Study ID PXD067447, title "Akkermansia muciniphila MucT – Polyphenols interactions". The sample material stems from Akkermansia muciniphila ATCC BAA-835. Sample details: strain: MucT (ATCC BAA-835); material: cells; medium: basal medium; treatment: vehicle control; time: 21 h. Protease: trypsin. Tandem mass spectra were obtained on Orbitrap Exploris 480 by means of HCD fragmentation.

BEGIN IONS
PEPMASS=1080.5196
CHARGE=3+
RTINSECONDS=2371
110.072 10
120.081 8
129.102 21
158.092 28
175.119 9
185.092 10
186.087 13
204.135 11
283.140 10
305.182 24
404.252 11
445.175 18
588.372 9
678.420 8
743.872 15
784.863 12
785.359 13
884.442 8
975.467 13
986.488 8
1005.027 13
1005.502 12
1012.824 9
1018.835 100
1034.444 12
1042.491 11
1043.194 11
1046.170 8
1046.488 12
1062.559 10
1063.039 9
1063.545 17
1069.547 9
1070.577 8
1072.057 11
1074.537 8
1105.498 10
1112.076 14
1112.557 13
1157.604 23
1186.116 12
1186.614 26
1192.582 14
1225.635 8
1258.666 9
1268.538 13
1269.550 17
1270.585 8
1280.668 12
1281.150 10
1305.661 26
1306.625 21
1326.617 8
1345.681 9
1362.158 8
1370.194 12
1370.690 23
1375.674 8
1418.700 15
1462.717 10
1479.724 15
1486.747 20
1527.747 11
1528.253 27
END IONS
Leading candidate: NAPSMEGCNIVDKIGSHPMTPEEVDALVTGK 0.99
Chemical formula: C136H223N37O48S3; Calculated monoisotopic mass: 3238.5308 Da; Precursor error: +1.9 ppm; Share of listed intensity explained: 51%; Bond coverage: 15 of 30; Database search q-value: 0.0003; From protein: Carbamoyl phosphate synthase small chain (carA, B2URJ0); Protein positions: 145-175; Taxon: Akkermansia muciniphila; Residues the ladder does not order: N1-A2, S4-M5, G7-C8, N9-I10, V11-D12, K13-I14, G15-H17, P18-M19, P21-D25, A26-L27, G30-K31
What each peak is: 204.135 = y2 +GK, 305.182 = y3 +T, 404.252 = y4 +V, 588.372 = y6 +AL, 1157.604 = y11, 1258.666 = y12 +T, 1486.747 = y14 +PM, 743.872 = y14++, 884.442 = y17++ +GSH, 1005.027 = y19++ +KI, 1112.076 = y21++ +VD, 1225.635 = y23++ +NI, 1305.661 = y25++ +GC, 1370.194 = y26++ +E, 1527.747 = y29++ +PSM, 1018.835 = y29+++, 186.087 = b2 +NA, 283.140 = b3 +P, 1326.617 = b25++, 129.102 = y1-H2O, 158.092 = a2, 445.175 = internal-PSME, 110.072 = Imm-H, 1370.690 = y26++ M+1, 1528.253 = y29++ M+1